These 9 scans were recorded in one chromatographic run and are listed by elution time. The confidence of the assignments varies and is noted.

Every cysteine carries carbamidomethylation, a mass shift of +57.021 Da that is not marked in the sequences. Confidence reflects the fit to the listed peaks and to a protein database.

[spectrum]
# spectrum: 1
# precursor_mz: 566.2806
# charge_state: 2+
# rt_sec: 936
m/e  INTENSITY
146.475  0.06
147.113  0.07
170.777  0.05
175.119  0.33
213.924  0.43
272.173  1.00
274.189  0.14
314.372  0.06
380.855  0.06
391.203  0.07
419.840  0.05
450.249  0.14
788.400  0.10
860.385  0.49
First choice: YARPQEDPR
How sure: 65%
Alternatives: other, probability 35%
Precursor neutral mass: 1130.547 Da
Peaks accounted for: [(175.119, "y1"), (272.173, "y2"), (391.203, "b3"), (860.385, "b7")]

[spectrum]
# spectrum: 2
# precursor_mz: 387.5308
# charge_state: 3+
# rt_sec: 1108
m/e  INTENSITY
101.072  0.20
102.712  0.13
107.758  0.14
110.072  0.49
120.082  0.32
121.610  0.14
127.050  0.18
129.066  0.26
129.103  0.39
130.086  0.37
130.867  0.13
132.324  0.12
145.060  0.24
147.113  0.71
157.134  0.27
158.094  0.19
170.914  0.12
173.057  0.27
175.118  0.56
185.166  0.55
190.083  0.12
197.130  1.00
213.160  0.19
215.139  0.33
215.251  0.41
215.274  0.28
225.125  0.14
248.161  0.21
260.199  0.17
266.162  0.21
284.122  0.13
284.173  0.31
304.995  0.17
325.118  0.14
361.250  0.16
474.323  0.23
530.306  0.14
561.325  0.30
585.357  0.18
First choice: unidentified
Precursor neutral mass: 1159.571 Da

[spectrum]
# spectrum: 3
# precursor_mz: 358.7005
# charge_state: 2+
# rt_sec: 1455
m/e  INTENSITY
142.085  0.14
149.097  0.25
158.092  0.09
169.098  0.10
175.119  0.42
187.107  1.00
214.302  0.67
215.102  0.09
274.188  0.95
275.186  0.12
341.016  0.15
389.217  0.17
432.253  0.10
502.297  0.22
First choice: VDAAVGGK
How sure: 25%
Alternatives: other, probability 75%
Precursor neutral mass: 715.386 Da
Peaks accounted for: [(187.107, "a2"), (215.102, "b2"), (502.297, "y6")]

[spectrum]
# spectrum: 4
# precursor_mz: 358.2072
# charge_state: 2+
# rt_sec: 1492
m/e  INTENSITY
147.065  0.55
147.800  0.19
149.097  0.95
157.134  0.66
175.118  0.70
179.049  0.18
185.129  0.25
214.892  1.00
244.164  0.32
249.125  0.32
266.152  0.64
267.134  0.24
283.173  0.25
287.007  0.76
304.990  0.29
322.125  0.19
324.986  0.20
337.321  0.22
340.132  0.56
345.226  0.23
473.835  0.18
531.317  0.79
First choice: no peptide assigned
Precursor neutral mass: 714.400 Da

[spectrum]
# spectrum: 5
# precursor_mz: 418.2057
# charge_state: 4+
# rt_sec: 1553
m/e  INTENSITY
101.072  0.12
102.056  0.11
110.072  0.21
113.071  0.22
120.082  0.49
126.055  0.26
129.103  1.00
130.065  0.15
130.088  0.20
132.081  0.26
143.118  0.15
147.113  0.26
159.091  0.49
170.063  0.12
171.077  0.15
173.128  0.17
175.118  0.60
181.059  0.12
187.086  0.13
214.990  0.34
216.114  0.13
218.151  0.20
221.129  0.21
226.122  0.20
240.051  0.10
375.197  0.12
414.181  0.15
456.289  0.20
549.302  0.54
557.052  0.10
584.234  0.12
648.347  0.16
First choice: no confident match
Precursor neutral mass: 1668.794 Da

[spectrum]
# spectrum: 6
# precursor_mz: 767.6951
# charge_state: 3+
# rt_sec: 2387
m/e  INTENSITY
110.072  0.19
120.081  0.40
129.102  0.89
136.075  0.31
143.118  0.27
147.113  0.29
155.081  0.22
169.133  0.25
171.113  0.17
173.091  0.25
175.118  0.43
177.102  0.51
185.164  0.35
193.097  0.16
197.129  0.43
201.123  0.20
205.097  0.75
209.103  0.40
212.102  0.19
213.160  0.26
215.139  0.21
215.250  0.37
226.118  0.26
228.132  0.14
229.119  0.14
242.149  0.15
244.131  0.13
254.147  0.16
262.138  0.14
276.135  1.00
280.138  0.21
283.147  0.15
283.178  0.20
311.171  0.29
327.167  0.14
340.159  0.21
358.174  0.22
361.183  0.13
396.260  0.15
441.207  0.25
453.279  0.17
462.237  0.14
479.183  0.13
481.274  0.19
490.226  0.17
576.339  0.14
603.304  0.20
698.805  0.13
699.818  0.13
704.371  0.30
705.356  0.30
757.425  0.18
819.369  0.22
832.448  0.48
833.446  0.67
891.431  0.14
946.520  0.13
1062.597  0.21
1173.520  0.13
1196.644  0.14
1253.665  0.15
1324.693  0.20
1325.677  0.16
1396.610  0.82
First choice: unassigned
Precursor neutral mass: 2300.063 Da

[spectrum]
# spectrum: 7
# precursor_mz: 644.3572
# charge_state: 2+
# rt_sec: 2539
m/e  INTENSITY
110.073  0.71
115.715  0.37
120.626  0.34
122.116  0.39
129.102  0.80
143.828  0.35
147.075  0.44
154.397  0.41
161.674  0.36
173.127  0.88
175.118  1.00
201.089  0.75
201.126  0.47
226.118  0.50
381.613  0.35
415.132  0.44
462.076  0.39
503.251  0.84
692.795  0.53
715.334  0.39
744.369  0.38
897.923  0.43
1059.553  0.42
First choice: none found
Precursor neutral mass: 1286.700 Da

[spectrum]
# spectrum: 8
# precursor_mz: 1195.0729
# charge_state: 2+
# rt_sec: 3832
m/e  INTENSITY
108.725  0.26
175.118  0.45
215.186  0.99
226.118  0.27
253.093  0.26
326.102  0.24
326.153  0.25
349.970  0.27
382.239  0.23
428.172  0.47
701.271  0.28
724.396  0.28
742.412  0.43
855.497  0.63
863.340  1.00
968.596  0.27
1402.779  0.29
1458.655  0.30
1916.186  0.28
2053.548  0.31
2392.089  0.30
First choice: ITGSALQALLVDQESPQSDGESSG
How sure: 60%
Alternatives: other, probability 40%
Precursor neutral mass: 2388.131 Da
Peaks accounted for: [(724.396, "b8-18"), (742.412, "b8"), (855.497, "b9"), (863.340, "y9"), (968.596, "b10")]

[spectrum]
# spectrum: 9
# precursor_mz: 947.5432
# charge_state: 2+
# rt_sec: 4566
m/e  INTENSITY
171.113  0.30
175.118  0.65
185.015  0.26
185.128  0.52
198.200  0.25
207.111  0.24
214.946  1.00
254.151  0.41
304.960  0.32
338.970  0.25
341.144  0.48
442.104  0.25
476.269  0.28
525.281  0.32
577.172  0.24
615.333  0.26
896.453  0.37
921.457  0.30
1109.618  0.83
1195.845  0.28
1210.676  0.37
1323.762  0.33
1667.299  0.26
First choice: no reliable match
Precursor neutral mass: 1893.072 Da

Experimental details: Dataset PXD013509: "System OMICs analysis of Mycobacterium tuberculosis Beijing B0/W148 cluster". Species of origin: Mycobacterium tuberculosis. The protease used was trypsin. Acquisition was done on Q Exactive.